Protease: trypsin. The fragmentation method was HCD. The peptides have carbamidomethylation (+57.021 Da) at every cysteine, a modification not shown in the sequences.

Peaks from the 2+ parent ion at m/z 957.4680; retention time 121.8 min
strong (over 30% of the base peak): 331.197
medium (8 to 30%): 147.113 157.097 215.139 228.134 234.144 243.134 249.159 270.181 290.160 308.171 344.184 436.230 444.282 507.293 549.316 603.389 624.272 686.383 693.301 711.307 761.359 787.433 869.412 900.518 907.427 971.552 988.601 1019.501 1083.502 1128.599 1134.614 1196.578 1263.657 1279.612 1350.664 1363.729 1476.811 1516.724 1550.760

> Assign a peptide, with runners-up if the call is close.
GVLETAM(+15.99)LDVM(+15.99)YDIPSK
Probability correct: 0.99
Alternatives: none

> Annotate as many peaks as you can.
y1: 147.113
y2: 234.144
y3: 331.197
y4: 444.282
y7: 869.412
y9: 1083.502
y10: 1196.578
b2: 157.097
b3: 270.181
y9-CH4SO: 1019.501
y12-CH4SO: 1350.664
int(LET): 344.184

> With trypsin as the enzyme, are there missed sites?
Zero.